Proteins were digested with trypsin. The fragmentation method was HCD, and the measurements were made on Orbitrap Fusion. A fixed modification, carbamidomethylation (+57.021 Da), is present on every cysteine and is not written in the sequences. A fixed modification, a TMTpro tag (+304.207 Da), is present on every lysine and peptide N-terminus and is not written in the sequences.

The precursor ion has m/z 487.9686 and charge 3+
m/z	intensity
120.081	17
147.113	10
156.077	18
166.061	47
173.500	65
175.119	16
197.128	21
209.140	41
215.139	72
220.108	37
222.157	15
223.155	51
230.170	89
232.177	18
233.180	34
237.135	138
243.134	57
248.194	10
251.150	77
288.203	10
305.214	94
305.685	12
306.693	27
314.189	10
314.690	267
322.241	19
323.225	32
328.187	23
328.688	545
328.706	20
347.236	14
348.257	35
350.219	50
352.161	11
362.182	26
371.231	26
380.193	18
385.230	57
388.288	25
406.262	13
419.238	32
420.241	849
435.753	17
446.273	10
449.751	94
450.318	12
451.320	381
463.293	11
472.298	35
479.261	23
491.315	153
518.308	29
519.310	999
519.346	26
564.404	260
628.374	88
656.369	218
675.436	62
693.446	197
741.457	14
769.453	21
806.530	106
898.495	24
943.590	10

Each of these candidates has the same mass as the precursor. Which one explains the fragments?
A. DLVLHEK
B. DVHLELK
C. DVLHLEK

Choice B, DVHLELK.

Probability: 99%
Marked peaks: 451.320 = y1, 564.404 = y2, 693.446 = y3, 806.530 = y4, 943.590 = y5, 472.298 = y5++, 420.241 = b1, 519.310 = b2, 656.369 = b3, 328.688 = b3++, 769.453 = b4, 385.230 = b4++, 898.495 = b5, 449.751 = b5++, 675.436 = y3-H2O, 463.293 = y5-H2O++, 491.315 = a2, 628.374 = a3, 741.457 = a4, 209.140 = int VH-CO, 215.139 = int LE-CO, 223.155 = int HL-CO, 237.135 = int VH, 243.134 = int LE, 251.150 = int HL, 350.219 = int VHL, 362.182 = int HLE-H2O, 380.193 = int HLE, 479.261 = int VHLE, 305.214 = whole tag